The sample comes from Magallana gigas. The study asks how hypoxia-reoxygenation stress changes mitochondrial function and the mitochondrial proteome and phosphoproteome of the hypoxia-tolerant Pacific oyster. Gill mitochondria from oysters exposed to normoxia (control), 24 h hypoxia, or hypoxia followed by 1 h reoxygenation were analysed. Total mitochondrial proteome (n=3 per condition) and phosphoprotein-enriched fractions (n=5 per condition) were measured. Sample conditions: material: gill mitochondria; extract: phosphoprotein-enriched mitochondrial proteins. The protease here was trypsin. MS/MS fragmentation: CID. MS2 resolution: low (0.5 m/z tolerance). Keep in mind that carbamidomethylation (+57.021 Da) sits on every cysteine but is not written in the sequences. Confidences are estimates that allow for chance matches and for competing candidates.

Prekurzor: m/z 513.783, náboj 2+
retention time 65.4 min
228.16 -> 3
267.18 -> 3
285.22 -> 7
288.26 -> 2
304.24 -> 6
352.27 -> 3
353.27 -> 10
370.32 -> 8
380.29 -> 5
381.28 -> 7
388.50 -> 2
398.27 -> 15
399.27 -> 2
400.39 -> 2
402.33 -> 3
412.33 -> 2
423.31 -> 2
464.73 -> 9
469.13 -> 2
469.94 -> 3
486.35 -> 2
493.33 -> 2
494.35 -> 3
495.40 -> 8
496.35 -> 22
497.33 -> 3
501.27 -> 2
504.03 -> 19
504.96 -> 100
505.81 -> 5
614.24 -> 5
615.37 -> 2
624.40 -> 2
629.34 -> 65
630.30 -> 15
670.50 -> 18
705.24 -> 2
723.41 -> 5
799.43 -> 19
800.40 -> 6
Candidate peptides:
1. LNGLPLDER | high, 99%
Elemental formula: C44H75N13O15
Calculated monoisotopic mass: 1025.5506 Da
Cleavages seen: 5 of 8
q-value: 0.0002
Precursor neutral mass: 1025.551 Da
Order not fixed by the main ion series: L1-N2, L6-D7, E8-R9
What each peak is:
228.16  b2
267.18  b3-H2O
285.22  b3
304.24  y2
370.32  a4
380.29  b4-H2O
381.28  b4-NH3
398.27  b4
399.27  b4 iso1
495.40  b5
504.96  precursor-H2O^2+
629.34  y5
630.30  y5 iso1
723.41  b7
799.43  y7
800.40  y7 iso1